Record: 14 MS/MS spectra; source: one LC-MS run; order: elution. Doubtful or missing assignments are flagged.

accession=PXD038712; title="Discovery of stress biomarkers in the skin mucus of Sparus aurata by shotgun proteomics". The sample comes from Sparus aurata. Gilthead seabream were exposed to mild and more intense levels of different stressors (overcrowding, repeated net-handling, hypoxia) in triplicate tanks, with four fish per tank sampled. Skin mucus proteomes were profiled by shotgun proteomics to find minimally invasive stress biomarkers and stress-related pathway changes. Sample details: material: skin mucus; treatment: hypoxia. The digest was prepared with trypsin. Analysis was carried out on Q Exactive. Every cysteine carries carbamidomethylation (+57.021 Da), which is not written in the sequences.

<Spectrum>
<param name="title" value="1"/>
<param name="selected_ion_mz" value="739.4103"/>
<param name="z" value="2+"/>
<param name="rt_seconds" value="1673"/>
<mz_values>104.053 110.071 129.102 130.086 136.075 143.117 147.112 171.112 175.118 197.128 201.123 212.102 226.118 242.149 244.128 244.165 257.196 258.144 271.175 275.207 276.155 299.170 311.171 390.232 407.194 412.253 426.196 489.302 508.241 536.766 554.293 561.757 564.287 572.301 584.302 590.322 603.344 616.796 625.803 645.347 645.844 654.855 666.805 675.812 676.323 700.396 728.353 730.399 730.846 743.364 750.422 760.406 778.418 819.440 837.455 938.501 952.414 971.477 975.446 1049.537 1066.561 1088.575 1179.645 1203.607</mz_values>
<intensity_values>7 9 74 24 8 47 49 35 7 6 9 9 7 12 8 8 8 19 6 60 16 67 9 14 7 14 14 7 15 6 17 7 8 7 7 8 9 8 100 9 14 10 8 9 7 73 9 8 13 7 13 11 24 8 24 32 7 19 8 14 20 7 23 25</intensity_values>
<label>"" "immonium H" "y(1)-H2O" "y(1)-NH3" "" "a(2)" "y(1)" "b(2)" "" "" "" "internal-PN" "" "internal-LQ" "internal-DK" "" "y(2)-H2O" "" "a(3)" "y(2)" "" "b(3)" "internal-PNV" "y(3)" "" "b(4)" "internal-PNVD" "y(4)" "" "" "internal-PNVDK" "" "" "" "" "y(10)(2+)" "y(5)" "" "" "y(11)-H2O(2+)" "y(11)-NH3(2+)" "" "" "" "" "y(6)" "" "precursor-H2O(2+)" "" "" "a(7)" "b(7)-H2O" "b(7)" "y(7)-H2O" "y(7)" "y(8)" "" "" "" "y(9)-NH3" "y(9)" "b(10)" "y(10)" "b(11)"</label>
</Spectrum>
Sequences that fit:
1. GLQLQTHPNVDKK 99%
Mods: none
Molecular formula: C64H108N20O20
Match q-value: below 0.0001
Likely interfering peptide: LDLRDDKDTMEK [z=2] - y(2) 276.155, y(3) 407.194, y(4) 508.241, b(6) 728.353, b(8) 971.477

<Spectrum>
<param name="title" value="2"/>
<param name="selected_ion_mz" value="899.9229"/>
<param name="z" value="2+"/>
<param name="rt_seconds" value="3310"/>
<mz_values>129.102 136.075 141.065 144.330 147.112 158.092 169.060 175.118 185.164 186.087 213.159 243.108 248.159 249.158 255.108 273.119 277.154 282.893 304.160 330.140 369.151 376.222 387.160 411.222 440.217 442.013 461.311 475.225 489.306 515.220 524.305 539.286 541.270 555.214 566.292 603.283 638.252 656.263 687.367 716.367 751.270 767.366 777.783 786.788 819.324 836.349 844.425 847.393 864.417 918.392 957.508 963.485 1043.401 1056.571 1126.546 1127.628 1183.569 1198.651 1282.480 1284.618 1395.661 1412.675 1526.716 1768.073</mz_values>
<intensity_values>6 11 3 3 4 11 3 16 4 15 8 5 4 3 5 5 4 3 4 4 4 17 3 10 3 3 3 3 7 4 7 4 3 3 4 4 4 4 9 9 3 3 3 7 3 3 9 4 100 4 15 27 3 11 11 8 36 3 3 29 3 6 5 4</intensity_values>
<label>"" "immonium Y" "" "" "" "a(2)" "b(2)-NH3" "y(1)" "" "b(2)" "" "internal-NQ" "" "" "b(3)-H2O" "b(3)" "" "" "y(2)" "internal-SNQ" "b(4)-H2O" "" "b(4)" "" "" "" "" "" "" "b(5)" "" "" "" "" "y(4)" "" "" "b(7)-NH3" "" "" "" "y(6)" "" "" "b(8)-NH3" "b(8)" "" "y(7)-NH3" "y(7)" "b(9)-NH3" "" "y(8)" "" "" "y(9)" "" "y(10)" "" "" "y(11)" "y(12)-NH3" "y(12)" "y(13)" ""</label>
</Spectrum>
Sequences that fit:
1. NASNQTGYVPSNYVER 99%
Mods: none
Molecular formula: C76H115N23O28
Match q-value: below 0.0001

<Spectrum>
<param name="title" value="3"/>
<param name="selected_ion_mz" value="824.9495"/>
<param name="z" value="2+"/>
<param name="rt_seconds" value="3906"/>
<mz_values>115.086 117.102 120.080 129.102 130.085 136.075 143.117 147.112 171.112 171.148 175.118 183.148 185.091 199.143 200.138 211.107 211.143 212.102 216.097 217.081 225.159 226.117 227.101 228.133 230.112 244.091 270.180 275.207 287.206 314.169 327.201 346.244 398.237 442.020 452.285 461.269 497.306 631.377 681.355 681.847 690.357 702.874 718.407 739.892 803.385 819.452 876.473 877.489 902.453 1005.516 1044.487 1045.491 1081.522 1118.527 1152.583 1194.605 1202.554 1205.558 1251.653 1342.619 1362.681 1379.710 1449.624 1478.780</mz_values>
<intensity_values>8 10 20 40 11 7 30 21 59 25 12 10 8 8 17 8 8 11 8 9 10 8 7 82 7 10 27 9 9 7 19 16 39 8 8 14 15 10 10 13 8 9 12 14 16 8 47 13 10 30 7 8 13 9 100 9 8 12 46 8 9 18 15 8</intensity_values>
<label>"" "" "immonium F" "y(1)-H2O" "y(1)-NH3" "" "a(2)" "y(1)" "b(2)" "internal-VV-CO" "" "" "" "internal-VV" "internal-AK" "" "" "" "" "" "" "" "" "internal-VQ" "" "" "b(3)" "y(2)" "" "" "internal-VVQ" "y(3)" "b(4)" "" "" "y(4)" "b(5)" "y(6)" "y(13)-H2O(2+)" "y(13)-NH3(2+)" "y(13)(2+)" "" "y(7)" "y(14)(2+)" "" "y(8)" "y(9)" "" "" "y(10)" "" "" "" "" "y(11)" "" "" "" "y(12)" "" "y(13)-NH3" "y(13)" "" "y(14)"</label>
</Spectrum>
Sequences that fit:
1. AVVQVFEGTSGIDAKK 99%
Mods: none
Molecular formula: C73H121N19O24
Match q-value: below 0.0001

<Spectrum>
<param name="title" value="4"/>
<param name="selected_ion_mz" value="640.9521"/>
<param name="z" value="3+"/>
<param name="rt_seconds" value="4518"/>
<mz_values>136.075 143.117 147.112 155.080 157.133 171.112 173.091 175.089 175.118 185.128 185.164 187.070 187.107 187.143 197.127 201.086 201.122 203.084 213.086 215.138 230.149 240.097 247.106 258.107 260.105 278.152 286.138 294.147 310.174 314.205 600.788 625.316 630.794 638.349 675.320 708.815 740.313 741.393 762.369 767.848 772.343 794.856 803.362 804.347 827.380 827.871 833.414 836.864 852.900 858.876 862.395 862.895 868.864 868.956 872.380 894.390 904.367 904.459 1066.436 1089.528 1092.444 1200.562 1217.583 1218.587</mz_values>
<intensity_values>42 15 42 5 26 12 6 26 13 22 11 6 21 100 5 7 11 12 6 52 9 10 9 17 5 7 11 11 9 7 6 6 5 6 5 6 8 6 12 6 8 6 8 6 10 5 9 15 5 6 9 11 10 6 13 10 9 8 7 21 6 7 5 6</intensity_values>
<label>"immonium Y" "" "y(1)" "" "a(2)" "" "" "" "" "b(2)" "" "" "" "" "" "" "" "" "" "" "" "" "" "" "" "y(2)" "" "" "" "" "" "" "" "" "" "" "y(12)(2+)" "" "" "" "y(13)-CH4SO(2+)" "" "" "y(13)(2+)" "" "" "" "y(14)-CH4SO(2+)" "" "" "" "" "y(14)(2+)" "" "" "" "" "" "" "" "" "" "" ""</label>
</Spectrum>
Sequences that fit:
1. LAEQAERYEDM(ox)AGYMK 60%
2. LAEQAERYEDMAGYM(ox)K 30%

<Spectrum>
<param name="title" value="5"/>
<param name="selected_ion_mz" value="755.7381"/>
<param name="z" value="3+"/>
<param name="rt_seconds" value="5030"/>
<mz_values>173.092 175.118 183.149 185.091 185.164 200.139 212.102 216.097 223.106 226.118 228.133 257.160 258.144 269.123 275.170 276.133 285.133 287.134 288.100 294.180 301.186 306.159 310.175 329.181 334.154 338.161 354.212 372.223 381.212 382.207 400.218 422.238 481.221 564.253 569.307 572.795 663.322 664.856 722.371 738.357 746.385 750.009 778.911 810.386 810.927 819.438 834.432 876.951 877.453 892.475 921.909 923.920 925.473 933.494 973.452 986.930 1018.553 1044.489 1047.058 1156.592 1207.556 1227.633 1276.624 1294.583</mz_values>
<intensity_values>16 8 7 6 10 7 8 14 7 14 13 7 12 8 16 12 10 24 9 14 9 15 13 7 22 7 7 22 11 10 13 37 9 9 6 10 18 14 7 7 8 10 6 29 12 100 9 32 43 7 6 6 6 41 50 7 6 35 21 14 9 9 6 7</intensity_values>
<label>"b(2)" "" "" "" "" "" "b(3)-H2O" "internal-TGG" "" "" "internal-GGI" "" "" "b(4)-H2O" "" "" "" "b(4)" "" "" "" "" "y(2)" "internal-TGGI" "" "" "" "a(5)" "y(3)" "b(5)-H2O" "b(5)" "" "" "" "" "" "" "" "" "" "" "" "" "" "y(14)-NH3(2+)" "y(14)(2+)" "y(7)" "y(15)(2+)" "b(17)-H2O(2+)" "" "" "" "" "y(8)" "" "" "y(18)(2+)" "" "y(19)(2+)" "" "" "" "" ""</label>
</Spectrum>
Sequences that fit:
1. ATGGIIDPINSHRVPNEIAYK 99%
Mods: none
Molecular formula: C100H161N29O31
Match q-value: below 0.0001

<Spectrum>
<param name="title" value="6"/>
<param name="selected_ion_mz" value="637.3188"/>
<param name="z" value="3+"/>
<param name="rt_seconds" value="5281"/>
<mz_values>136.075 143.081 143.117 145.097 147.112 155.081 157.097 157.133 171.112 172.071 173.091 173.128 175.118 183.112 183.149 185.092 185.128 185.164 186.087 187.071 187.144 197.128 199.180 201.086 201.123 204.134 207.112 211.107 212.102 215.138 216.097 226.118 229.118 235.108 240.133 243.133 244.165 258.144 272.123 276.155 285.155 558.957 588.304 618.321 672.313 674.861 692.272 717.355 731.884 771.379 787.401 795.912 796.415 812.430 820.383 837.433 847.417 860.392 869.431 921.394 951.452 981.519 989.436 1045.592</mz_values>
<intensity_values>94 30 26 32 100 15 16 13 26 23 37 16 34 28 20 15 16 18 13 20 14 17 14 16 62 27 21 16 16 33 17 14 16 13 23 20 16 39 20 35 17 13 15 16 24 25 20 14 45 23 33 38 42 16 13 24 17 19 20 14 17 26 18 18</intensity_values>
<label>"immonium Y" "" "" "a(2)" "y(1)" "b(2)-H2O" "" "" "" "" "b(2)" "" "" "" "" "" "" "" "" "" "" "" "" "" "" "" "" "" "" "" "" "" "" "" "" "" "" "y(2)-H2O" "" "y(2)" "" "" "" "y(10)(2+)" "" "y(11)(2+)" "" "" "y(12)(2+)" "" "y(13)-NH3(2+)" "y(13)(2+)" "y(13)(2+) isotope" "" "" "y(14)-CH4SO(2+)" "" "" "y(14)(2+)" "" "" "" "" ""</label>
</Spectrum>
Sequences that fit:
1. ATM(ox)QNLNDRLANYLEK 90%
Mods: oxidation on M3
Molecular formula: C80H132N24O28S
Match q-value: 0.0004

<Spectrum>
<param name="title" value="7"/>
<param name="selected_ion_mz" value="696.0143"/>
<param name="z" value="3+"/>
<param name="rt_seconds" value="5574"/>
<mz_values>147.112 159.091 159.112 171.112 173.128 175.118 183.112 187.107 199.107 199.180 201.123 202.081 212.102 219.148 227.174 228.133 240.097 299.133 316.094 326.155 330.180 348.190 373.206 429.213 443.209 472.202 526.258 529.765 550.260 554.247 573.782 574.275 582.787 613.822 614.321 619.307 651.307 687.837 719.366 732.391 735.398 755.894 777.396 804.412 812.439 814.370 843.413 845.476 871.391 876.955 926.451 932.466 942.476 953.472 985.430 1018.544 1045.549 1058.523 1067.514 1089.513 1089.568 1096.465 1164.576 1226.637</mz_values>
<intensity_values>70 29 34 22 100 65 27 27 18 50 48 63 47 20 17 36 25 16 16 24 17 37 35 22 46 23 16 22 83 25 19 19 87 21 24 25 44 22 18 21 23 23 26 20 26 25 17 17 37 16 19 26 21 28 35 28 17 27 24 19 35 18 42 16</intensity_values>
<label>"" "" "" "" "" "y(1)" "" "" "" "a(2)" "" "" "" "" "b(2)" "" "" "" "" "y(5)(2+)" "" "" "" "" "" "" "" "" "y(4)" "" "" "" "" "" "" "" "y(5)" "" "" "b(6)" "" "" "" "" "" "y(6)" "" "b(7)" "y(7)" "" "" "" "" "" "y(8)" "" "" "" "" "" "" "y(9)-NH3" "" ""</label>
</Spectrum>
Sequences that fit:
1. LLKDDFLQQNGYTPYDR 50%
2. LIKDDFLQQNGYTPYDR 50%

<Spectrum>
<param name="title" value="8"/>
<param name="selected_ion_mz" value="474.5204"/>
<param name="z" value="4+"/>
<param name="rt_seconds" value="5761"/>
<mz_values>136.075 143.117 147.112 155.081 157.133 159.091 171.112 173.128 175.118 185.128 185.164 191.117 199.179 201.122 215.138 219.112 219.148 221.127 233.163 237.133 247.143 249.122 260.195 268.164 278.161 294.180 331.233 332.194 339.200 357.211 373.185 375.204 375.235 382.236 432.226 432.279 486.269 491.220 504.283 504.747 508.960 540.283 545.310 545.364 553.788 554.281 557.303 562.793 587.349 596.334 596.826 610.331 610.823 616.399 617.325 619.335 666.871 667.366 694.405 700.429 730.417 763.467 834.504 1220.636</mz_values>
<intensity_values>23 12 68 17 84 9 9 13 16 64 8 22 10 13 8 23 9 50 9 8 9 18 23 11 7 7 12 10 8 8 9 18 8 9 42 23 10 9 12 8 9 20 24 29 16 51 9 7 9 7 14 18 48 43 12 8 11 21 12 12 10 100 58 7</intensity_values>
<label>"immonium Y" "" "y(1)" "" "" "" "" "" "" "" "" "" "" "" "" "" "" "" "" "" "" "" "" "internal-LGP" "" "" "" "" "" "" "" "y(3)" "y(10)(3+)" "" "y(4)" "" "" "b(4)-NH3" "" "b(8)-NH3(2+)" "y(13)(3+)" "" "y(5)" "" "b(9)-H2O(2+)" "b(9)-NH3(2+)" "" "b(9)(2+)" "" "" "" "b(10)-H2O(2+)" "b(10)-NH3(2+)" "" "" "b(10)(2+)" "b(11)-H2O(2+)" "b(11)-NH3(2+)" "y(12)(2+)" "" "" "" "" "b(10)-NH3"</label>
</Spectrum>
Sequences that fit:
1. QEIHYTRPVIILGPMK 99%
Mods: none
Molecular formula: C87H143N23O22S
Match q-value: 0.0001

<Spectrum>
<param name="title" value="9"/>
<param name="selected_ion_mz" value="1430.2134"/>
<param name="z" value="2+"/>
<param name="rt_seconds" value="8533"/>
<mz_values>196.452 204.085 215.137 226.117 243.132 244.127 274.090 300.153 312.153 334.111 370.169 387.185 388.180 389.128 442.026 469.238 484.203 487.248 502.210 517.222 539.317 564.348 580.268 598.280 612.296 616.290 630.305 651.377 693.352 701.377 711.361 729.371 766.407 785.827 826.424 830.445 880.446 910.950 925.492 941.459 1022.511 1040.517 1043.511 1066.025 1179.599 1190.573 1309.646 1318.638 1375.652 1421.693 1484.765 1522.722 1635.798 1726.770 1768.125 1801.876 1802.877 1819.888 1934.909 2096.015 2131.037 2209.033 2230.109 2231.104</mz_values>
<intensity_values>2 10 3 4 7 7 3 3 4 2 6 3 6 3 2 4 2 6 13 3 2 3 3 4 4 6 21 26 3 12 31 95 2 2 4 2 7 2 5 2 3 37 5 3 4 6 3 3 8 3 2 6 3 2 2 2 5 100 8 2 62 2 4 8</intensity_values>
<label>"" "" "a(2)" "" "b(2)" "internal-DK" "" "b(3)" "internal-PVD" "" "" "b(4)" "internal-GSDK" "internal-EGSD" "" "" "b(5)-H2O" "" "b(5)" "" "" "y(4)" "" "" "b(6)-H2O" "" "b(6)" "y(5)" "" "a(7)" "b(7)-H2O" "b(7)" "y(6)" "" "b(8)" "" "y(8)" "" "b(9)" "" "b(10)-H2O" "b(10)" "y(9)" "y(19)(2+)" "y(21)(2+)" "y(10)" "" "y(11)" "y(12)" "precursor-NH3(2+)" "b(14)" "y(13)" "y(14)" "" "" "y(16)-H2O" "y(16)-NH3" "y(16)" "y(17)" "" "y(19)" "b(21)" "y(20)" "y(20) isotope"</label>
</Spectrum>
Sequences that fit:
1. IEGSDKVPVDPSLFGQFYGGDSYIIR 99%
Mods: none
Molecular formula: C131H195N31O41
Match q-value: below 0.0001

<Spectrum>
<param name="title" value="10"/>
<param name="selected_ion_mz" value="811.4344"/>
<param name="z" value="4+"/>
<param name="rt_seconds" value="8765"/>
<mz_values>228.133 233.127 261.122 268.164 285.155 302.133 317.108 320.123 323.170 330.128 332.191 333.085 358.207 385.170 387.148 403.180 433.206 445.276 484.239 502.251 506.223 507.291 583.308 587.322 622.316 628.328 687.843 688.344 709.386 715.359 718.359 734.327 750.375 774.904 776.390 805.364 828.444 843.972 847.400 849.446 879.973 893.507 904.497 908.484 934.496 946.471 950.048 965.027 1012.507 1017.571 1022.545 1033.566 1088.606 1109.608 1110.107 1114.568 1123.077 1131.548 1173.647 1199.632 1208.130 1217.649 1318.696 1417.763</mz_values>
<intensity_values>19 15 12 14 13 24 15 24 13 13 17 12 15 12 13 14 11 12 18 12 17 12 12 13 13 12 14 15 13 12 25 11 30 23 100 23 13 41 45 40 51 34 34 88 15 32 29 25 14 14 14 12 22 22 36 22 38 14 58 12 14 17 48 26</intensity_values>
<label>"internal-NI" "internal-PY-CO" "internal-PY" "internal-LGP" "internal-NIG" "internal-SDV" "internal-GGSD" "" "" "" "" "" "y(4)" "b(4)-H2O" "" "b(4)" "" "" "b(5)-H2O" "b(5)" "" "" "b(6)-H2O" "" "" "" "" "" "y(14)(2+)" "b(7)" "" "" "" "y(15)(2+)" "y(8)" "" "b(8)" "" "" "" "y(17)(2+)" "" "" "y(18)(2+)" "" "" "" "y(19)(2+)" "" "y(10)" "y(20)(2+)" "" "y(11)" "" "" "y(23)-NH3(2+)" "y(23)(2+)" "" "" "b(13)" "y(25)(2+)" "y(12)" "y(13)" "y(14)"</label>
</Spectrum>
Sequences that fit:
1. SISDVVNIGIGGSDLGPLMVTEALKPYSAGGPK 90%
Mods: none
Molecular formula: C143H236N36O47S
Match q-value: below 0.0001
Likely interfering peptide: DVDGFLVGGASLKPEFIEIINAK [z=3] - b(3) 330.128, y(3) 332.191, b(4) 387.148, y(4) 445.276, y(10) 1173.647

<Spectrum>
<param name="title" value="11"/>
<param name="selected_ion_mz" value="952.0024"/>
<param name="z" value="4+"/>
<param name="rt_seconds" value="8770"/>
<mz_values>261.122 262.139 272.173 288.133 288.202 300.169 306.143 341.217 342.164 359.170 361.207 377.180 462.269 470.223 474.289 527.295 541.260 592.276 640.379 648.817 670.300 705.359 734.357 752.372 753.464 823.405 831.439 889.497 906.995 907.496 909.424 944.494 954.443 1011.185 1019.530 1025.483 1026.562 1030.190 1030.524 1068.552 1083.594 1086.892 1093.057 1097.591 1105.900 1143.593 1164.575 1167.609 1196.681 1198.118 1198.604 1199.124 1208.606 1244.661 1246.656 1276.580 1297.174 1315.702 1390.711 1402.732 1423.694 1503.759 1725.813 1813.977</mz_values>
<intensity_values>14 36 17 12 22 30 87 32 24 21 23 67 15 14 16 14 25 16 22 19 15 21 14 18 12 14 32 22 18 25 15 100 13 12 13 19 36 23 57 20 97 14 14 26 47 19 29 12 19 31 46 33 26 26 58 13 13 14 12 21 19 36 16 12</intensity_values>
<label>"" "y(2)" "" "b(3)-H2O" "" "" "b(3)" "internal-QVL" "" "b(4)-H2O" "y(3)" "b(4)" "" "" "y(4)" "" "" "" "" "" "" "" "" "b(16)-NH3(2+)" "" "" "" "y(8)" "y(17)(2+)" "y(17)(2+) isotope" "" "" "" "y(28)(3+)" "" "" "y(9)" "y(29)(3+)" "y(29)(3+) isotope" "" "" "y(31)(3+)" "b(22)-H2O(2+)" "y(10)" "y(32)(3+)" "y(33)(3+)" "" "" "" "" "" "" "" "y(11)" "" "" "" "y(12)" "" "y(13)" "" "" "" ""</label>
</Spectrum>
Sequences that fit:
1. SAFALGGLGSGFANNREELTPLVTSAFAHTSQVLVDK 90%
Mods: none
Molecular formula: C169H266N46O54
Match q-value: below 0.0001

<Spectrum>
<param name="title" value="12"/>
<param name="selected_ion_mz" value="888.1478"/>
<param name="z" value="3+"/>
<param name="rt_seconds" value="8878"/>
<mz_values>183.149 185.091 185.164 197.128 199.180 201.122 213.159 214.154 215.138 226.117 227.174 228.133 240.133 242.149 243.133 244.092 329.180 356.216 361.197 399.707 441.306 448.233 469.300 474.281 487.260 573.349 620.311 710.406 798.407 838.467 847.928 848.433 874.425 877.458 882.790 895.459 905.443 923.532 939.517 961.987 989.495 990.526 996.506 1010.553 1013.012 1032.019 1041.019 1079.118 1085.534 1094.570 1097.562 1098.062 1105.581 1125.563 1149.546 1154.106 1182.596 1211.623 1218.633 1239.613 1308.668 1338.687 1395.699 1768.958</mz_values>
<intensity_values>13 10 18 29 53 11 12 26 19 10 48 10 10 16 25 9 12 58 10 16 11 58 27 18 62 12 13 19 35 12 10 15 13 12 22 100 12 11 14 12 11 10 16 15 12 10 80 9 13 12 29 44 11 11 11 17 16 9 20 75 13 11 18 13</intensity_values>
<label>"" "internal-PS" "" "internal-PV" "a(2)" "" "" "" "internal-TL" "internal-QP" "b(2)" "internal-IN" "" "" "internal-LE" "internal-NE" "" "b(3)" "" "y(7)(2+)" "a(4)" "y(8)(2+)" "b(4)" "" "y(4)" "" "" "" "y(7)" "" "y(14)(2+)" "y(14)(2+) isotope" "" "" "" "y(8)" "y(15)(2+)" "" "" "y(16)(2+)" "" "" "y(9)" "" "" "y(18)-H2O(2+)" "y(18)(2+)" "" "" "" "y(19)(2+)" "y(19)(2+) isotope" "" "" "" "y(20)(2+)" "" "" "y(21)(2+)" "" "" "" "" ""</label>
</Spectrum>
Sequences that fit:
1. LLELLGTLDRWINETPPVDQPSR 99%
Mods: none
Molecular formula: C119H192N32O37
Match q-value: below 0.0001

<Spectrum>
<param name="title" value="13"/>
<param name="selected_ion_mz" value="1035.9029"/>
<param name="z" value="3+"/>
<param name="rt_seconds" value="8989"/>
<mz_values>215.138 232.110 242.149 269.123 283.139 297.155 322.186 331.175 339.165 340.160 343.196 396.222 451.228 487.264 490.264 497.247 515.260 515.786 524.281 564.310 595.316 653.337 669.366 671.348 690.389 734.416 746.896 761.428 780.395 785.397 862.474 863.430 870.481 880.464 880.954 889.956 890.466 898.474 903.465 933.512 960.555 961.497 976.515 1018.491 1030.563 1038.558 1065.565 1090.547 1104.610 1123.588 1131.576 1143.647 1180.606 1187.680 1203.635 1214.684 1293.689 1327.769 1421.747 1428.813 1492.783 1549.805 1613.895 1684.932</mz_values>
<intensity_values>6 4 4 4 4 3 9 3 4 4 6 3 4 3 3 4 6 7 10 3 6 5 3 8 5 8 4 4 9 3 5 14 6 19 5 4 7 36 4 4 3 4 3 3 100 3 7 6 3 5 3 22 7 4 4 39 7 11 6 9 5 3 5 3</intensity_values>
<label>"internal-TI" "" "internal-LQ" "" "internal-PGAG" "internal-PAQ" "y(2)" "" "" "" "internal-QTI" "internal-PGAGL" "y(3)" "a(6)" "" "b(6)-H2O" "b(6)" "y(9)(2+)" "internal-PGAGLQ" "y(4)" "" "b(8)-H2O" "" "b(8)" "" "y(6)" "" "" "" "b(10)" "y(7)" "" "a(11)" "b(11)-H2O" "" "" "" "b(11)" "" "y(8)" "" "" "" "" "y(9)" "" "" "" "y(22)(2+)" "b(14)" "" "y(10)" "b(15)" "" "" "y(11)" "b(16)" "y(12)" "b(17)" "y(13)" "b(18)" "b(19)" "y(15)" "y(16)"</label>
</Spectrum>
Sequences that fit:
1. GPGFGVGVGGIPGAGLQAGQTIALPAQGLIEFR 98%
Mods: none
Molecular formula: C141H225N39O40
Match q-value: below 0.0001

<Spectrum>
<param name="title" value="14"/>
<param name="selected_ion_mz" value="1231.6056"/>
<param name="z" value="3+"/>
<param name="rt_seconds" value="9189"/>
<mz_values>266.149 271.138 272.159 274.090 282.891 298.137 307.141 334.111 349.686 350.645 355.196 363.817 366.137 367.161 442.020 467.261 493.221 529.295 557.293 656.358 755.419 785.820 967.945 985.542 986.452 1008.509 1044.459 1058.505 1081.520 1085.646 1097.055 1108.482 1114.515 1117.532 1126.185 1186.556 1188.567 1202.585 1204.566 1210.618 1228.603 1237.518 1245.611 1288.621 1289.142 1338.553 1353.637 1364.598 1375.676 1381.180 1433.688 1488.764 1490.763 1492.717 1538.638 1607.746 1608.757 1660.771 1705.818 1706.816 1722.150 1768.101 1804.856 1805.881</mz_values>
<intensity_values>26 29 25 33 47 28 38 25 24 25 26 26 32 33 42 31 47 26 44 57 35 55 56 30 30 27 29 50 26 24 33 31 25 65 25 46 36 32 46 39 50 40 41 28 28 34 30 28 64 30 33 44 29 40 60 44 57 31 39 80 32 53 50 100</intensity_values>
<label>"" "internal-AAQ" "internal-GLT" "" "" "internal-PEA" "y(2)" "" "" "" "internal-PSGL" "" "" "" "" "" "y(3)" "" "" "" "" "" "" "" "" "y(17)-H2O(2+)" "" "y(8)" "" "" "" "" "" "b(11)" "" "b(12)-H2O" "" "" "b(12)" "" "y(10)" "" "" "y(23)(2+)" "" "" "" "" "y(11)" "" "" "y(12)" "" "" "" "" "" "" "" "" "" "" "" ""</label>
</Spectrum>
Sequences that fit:
1. MPSGLGCSTILSPEASAQFAAQIFGLTDHLVWCK 60%